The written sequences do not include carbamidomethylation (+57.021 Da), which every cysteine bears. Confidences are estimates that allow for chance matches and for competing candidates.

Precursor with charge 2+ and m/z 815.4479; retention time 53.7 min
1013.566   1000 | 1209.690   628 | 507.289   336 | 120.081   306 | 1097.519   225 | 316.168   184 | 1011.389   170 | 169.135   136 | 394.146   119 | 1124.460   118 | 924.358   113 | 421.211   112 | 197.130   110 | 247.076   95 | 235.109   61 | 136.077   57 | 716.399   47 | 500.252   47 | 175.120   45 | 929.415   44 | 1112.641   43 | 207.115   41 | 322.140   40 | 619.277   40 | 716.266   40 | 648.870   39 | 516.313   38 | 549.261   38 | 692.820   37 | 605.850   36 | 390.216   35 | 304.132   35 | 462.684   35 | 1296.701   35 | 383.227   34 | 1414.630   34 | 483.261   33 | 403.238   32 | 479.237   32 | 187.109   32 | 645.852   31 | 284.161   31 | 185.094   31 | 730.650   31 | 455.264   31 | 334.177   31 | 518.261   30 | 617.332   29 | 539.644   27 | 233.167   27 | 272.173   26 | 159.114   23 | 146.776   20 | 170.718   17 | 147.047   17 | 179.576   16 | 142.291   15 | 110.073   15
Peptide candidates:
1. VSFSPVPSLAEIVER (almost certain)
Formula: C74H120N18O23
Precursor mass error: +2.4 ppm
Intensity explained: 68%
Protein: Beta-1,4-galactosyltransferase 3 (B4GALT3, O60512)
Position in protein: 90-104
Organism: Homo sapiens
Precursor neutral mass: 1628.881 Da
Peak annotations:
mz,ion
120.081,imm(F)
159.114,a(2)
169.135,PV-CO internal
175.120,y(1)
185.094,SP internal
187.109,b(2)
197.130,PV internal
207.115,SF-CO internal
235.109,SF internal
284.161,SPV internal
304.132,SFS-H2O internal
316.168,b(3)-H2O
322.140,SFS internal
334.177,b(3)
403.238,y(3)
421.211,b(4)
500.252,b(5)-H2O
507.289,y(9)++
516.313,y(4)
518.261,b(5)
617.332,b(6)
648.870,y(12)++
716.399,y(6)
1013.566,y(9)
1112.641,y(10)
1209.690,y(11)

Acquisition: The sample material stems from Homo sapiens. Peptides were fragmented with HCD.